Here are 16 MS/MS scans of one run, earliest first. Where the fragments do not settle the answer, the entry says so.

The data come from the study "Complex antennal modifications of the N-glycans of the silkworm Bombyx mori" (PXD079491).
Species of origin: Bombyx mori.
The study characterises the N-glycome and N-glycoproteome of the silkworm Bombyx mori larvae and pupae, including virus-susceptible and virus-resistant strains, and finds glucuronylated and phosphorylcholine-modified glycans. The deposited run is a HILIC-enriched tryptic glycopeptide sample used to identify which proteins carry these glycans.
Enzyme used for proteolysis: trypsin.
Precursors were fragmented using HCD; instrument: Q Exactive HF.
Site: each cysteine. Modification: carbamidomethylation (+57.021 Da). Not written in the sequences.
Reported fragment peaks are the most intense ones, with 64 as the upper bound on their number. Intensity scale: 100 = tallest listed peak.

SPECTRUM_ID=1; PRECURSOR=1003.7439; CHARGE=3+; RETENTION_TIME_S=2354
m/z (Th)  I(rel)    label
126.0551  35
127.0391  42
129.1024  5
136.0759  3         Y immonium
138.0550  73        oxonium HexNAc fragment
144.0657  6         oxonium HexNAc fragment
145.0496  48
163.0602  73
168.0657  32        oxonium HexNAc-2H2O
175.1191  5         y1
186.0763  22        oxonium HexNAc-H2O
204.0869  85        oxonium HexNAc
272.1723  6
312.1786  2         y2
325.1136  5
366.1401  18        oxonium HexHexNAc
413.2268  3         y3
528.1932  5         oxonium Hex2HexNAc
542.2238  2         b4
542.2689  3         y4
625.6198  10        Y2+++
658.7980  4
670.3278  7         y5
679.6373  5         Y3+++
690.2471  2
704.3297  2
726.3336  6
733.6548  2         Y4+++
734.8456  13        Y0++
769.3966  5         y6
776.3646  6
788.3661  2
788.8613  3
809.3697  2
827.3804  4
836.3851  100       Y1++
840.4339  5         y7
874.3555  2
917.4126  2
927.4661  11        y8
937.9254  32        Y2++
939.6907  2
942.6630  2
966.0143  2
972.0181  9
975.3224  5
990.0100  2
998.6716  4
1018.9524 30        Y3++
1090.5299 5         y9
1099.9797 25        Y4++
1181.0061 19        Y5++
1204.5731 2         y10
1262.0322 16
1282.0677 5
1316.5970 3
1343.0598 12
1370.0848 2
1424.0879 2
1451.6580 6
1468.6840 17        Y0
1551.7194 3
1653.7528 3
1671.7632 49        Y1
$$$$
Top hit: YTN[Glycan:HexNAc2Hex7]YSAVQETHR - 90%
Theoretical neutral mass: 3008.2028 Da

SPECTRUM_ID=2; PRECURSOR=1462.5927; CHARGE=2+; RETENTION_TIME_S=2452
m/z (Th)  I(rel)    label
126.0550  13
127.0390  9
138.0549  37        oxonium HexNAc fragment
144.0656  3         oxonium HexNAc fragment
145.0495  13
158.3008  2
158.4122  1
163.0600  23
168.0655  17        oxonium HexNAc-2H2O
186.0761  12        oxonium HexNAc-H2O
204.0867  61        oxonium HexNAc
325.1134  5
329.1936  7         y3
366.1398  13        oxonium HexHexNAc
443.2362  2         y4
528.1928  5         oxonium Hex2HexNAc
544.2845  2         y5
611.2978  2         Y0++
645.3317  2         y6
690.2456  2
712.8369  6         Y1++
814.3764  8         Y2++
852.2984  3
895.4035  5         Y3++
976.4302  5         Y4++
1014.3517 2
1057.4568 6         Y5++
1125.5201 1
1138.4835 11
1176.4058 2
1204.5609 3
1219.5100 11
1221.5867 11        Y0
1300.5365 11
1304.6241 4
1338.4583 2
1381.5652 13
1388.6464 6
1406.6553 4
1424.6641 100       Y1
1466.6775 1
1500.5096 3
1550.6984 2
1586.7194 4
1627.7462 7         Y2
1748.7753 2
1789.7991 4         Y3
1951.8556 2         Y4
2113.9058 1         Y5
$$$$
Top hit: LGEYN[Glycan:HexNAc2Hex8]TTNPGR - 90%
Theoretical neutral mass: 2923.1599 Da

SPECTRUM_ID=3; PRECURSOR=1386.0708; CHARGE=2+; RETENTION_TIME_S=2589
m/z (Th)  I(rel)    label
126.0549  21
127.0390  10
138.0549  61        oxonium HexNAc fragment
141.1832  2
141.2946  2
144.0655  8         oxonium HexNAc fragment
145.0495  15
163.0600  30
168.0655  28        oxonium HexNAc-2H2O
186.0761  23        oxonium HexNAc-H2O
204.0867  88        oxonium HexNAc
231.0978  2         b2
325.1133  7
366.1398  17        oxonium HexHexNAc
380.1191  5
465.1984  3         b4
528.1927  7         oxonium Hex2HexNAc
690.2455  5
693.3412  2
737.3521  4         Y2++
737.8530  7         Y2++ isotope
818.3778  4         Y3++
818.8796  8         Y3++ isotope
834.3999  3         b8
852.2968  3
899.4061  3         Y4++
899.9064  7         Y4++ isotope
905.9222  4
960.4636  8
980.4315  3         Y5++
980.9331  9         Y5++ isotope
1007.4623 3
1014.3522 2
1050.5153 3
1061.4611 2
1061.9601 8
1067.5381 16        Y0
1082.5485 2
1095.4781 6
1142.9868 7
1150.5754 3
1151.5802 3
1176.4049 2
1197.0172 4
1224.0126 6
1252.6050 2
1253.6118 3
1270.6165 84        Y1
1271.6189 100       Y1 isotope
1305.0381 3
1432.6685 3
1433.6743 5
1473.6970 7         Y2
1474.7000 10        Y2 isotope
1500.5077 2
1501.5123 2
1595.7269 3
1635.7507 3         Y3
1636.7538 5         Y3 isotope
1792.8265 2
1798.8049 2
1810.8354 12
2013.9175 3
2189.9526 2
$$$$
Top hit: TEYAIAN[Glycan:HexNAc2Hex8]ASK via the M+1 peak - 90%
Theoretical neutral mass: 2769.1108 Da

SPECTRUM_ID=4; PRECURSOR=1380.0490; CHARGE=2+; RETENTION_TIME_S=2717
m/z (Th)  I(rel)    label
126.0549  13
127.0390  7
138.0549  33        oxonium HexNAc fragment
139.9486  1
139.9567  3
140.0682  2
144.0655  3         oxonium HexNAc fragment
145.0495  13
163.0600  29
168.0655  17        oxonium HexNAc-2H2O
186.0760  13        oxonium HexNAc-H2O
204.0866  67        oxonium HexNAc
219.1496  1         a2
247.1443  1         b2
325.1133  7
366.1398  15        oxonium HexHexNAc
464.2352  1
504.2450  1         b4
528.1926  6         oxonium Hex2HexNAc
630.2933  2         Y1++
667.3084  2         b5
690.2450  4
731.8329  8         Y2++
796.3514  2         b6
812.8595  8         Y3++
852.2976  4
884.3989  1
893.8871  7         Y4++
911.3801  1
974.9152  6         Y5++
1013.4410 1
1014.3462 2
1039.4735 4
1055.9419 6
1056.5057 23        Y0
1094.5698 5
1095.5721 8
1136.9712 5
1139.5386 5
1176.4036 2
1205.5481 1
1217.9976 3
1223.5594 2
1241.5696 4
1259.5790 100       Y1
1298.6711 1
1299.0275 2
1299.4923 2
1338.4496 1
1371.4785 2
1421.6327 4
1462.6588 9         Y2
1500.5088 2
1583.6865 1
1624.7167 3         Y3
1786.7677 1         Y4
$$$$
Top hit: VFEQYEN[Glycan:HexNAc2Hex8]K - 90%
Theoretical neutral mass: 2758.0737 Da

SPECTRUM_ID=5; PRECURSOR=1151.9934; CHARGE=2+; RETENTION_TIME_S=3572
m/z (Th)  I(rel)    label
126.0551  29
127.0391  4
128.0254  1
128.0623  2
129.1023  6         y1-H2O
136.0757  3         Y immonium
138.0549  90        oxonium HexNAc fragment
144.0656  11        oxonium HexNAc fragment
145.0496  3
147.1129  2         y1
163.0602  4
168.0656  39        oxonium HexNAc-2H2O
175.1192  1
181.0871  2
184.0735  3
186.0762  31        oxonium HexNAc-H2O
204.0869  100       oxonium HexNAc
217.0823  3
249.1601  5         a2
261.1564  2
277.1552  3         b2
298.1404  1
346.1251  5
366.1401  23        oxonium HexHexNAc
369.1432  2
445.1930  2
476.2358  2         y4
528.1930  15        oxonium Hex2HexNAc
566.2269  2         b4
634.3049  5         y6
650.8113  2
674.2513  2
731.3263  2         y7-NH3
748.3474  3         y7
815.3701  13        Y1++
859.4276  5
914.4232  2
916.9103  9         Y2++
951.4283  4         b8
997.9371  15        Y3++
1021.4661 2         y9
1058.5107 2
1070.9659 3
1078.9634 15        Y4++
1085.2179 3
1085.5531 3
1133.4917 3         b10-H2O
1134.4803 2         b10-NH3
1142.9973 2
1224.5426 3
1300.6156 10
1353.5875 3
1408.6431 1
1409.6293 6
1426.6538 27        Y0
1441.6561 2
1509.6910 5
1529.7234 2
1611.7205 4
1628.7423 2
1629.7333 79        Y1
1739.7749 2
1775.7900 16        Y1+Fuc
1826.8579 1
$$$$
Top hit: YIECIN[Glycan:HexNAc2Hex2Fuc1]GTAEEK - 90%
Theoretical neutral mass: 2301.9669 Da

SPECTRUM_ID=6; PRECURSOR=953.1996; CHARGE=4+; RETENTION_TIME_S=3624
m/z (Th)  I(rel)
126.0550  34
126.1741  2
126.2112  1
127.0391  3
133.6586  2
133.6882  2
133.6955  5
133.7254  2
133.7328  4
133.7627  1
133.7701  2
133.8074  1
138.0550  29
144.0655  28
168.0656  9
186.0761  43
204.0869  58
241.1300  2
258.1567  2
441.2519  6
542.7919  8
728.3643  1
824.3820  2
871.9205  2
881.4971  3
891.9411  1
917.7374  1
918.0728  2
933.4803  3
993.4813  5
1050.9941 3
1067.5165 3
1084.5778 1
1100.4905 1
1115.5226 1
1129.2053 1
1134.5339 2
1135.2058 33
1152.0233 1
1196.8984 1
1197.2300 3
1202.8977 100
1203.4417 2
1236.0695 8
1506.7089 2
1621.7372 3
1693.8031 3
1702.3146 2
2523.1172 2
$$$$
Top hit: unidentified

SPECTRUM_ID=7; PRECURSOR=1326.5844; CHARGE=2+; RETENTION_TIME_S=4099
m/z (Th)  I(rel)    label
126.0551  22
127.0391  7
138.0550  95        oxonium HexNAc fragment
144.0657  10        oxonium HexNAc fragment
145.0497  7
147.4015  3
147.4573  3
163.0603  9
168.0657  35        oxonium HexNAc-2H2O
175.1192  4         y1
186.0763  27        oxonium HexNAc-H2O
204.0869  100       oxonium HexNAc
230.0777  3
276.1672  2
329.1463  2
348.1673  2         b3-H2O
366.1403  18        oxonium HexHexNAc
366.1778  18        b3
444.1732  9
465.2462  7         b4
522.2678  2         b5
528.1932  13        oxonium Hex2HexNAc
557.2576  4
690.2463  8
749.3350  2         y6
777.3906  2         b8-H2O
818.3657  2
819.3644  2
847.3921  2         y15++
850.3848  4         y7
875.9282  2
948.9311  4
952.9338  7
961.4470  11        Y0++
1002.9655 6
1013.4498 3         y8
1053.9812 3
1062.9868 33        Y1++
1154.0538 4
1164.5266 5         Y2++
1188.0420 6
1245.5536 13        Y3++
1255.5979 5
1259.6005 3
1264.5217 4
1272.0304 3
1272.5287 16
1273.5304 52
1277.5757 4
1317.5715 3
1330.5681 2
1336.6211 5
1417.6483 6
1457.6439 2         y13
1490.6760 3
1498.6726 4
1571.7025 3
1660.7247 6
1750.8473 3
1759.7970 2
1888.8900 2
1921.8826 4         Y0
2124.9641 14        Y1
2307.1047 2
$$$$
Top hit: DLHVGSSVN[Glycan:HexNAc2Hex2]YTCQAQSR - 90%
Theoretical neutral mass: 2651.1392 Da

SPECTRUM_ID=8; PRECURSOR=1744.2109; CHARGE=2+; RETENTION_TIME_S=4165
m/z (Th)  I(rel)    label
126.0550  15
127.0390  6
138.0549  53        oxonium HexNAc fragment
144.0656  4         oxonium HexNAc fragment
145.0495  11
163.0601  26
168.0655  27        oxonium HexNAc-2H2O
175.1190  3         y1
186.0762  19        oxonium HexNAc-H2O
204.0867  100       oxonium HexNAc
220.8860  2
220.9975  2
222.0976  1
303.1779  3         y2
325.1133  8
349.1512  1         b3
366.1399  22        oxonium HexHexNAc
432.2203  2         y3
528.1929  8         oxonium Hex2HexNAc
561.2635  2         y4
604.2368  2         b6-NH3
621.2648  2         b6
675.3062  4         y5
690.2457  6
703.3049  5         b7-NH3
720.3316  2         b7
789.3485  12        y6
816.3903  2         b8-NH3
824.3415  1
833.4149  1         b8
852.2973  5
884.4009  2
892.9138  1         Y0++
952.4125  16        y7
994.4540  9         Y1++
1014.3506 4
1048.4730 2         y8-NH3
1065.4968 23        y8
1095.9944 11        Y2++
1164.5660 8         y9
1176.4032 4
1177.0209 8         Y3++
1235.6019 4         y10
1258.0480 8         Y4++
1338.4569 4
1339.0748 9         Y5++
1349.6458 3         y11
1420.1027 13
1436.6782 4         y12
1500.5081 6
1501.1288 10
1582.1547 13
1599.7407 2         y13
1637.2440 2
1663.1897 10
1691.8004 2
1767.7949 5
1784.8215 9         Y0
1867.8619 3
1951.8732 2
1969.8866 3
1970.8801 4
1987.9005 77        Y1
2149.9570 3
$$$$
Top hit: AN[Glycan:HexNAc2Hex8]YSNAVLYNNEEQR - 90%
Theoretical neutral mass: 3486.3939 Da

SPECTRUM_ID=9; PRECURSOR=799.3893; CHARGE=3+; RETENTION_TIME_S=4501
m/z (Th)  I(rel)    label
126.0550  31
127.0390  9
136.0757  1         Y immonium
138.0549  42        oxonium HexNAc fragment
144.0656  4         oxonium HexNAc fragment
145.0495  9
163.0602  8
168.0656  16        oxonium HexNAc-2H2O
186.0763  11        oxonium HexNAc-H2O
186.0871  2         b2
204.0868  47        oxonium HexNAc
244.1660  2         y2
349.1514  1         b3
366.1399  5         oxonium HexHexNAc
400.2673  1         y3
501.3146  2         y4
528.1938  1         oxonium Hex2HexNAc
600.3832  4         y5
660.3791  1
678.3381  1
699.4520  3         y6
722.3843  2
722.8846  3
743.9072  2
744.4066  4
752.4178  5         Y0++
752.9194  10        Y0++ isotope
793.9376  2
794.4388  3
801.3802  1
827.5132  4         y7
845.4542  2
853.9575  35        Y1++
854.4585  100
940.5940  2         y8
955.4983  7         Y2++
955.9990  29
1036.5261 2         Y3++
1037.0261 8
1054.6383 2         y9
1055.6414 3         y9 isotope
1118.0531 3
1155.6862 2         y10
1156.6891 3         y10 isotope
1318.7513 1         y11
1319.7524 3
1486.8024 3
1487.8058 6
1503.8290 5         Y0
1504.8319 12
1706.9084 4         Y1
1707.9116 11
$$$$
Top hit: AN[Glycan:HexNAc2Hex3]YTNLQVVTRPK - 90%
Theoretical neutral mass: 2395.1377 Da

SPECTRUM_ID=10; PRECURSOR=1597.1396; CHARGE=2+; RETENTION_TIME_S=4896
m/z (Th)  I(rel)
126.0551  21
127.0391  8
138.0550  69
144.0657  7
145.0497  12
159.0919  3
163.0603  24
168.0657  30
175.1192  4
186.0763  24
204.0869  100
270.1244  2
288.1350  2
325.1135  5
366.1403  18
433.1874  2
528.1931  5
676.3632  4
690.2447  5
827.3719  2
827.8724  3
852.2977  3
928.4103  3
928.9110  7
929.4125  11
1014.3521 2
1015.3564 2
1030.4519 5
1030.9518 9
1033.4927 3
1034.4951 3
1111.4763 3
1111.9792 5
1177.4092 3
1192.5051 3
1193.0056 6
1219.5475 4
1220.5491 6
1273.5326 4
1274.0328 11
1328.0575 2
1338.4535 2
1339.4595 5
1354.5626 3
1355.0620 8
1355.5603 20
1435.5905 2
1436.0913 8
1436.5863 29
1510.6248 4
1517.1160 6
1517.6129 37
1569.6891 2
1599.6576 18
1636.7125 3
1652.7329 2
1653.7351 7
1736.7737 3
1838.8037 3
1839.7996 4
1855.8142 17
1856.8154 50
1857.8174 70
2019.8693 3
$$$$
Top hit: unidentified

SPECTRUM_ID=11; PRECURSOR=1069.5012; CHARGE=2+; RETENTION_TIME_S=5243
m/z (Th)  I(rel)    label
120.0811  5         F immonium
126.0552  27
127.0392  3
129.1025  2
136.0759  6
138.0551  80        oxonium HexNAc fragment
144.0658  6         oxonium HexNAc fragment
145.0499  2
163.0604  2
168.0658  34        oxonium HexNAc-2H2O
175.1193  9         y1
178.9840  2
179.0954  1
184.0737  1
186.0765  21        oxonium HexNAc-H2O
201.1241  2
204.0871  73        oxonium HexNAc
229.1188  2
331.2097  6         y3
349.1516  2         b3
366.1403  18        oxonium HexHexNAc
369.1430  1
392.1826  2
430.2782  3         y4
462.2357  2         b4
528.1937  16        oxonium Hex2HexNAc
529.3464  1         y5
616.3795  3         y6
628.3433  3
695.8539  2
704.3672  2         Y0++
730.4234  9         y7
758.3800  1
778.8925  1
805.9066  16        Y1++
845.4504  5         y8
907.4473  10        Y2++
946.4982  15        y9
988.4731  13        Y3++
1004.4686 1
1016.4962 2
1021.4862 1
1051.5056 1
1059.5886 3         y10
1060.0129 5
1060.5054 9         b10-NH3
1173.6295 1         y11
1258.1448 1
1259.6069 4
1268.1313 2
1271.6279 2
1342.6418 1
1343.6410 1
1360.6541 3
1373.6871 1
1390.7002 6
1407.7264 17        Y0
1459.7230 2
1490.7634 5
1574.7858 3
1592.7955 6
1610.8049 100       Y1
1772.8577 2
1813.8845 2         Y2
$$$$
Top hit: FSN[Glycan:HexNAc2Hex2]ITDNSVVGVR - 90%
Theoretical neutral mass: 2136.9798 Da

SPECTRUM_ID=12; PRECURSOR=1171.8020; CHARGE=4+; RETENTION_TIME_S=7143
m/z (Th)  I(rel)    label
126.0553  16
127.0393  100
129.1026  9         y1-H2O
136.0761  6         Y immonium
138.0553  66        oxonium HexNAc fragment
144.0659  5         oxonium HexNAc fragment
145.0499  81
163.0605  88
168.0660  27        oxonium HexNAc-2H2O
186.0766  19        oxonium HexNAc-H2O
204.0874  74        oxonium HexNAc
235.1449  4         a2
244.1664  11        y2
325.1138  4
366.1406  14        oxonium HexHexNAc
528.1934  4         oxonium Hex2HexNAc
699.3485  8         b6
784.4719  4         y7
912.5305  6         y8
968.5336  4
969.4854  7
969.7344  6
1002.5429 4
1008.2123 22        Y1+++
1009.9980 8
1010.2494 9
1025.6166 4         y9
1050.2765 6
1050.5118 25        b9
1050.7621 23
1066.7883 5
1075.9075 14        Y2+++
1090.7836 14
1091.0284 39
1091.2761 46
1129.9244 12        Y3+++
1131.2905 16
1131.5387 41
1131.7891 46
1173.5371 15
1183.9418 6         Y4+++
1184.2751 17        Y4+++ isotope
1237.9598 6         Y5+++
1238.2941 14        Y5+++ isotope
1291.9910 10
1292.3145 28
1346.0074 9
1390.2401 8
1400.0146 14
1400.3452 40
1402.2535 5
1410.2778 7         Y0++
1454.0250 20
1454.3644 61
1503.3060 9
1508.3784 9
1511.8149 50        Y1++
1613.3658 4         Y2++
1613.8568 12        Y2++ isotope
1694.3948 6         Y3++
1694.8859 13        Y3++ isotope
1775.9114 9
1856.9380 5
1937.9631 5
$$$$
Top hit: YVLAHDHVDRN[Glycan:HexNAc2Hex9]FTLLIQLQNGKPK - 90%
Theoretical neutral mass: 4683.1584 Da

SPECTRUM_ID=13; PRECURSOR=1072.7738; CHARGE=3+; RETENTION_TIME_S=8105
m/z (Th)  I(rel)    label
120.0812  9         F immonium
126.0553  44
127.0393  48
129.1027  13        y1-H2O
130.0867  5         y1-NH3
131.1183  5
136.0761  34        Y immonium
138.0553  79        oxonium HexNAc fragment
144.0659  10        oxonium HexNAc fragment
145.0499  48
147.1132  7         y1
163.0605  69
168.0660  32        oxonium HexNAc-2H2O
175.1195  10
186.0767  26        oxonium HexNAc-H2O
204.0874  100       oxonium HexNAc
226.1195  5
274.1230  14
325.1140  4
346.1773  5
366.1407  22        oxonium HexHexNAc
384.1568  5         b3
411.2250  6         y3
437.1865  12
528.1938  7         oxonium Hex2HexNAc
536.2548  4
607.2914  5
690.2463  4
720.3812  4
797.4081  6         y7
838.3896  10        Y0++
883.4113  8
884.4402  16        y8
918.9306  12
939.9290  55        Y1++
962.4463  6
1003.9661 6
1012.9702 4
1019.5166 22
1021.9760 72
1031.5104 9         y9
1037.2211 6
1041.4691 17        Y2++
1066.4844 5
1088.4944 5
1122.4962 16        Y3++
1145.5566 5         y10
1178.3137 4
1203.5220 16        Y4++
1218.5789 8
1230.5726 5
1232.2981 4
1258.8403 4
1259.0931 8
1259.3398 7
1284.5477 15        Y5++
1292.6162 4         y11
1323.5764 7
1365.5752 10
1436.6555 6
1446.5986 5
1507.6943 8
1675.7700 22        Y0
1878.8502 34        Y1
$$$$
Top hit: YGYFN[Glycan:HexNAc2Hex7]FSSAEVTYK - 90%
Theoretical neutral mass: 3215.2851 Da

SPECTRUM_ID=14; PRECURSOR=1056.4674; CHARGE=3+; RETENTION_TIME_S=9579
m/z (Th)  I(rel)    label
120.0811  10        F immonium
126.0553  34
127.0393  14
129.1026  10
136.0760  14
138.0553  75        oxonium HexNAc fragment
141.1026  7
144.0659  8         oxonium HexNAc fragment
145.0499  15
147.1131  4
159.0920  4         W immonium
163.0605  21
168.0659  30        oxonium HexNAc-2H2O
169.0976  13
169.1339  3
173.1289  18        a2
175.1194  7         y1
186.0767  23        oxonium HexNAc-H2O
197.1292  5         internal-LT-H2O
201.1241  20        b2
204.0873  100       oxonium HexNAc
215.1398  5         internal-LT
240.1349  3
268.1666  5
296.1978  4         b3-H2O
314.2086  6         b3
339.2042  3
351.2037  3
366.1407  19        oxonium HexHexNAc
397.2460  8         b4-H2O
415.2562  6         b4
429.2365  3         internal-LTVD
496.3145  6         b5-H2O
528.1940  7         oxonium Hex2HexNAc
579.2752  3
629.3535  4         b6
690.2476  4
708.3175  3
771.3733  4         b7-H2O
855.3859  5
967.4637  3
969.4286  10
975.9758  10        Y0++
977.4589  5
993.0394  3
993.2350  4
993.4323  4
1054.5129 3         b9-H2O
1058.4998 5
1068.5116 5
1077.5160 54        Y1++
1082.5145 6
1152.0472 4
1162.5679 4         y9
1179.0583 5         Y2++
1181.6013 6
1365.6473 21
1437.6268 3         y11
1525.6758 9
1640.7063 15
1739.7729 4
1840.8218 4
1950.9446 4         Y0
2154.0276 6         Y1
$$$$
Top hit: TVLTVDCPWLNFESNR carrying about 1216 Da of N-glycan of unsettled composition - 90%

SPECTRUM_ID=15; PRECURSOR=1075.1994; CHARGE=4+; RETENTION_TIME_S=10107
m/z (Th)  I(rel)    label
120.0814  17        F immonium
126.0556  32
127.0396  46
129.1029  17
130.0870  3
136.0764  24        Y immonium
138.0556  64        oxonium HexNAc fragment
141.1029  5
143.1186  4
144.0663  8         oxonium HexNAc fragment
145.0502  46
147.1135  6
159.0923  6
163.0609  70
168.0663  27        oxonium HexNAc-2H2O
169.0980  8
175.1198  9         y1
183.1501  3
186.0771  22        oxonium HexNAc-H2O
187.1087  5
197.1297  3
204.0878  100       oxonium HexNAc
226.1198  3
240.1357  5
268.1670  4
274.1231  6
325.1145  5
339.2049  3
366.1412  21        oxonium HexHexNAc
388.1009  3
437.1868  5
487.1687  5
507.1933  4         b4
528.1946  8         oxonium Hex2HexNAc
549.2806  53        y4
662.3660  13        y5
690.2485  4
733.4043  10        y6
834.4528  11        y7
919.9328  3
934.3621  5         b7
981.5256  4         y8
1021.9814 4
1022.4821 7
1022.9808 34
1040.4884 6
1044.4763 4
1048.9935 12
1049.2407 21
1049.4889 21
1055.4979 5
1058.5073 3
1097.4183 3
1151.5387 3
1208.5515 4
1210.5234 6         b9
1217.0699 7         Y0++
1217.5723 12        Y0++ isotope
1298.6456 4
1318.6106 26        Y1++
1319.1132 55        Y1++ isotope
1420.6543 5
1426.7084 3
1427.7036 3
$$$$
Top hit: YPMDYTYYIQN[Glycan:HexNAc2Hex9]FTALPYNR - 90%
Theoretical neutral mass: 4296.7489 Da

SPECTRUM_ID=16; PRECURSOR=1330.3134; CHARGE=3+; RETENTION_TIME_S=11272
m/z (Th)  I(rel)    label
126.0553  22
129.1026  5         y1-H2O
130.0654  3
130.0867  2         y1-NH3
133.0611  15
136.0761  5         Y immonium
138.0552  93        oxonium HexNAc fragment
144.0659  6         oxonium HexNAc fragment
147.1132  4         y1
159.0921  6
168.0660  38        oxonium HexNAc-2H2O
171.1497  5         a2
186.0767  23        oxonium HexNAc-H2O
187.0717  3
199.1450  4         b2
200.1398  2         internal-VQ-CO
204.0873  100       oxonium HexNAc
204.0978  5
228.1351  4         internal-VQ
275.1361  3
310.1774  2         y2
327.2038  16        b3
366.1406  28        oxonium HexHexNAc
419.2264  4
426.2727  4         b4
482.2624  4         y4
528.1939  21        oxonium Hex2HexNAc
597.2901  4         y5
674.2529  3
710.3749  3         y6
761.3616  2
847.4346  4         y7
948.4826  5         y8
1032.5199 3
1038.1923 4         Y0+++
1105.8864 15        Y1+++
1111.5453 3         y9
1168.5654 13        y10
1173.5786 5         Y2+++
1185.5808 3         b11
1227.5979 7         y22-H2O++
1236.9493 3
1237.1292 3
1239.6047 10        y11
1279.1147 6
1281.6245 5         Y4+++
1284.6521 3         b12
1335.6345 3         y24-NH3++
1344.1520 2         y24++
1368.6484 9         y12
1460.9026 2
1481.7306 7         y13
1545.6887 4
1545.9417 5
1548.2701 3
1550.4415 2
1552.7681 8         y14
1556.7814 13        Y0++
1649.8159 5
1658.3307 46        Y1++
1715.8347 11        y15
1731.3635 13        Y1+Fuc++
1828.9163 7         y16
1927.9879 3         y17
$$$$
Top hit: VVQVTNDTEQAVIYALEAGYTHIDTAYK with an N-glycan of about 876 Da, composition not settled - 90%